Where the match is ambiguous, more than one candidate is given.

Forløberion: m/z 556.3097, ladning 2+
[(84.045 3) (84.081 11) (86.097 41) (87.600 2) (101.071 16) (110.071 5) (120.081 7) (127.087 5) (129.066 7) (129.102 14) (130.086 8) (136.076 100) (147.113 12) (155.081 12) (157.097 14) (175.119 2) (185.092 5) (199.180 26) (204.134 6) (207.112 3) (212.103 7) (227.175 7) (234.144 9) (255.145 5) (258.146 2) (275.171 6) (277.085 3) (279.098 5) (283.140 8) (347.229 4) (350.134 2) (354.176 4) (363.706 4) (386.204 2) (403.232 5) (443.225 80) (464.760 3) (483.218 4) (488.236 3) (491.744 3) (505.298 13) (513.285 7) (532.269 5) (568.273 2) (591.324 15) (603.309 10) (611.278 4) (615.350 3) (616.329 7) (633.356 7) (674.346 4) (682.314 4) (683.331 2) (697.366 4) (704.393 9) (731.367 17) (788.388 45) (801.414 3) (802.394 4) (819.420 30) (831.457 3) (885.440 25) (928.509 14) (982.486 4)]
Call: ILPGGAAEQAGK - almost certain, 99%
Modifications: none; Elemental formula: C48H82N14O16; Backbone bonds with an ion: 10 of 11; From protein: Protein bassoon (Bsn, O88737); Position in protein: 3915-3926; Protein's organism: Mus musculus; Order not fixed by the main ion series: none
Fragment annotation:
84.045 → imm(E-H2O)
84.081 → imm(K-NH3)
86.097 → imm(L/I)
101.071 → imm(Q)
127.087 → int(PG-CO)
129.102 → y_1-H2O
130.086 → y_1-NH3
147.113 → y_1
155.081 → int(PG)
199.180 → a_2
204.134 → y_2
212.103 → int(PGG)
227.175 → b_2
258.146 → y_3-NH3
275.171 → y_3
283.140 → int(PGGA)
354.176 → int(PGGAA)
386.204 → y_4-NH3
403.232 → y_4
443.225 → y_10 2+
483.218 → int(PGGAAE)
532.269 → y_5
603.309 → y_6
674.346 → y_7
731.367 → y_8
788.388 → y_9
885.440 → y_10
Likely interfering peptide: GAYDAQGTLSK, charge 2, m/z 555.78; its peaks: b_2 129.066, y_2 234.144, y_3 347.229, y_5 505.298, y_6 633.356, y_7 704.393, y_8 819.420, y_9 982.486

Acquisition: Source organism: Mus musculus. The sample: genotype: wild type. The digesting enzyme was trypsin. Spectra were recorded on Q Exactive Plus using HCD fragmentation.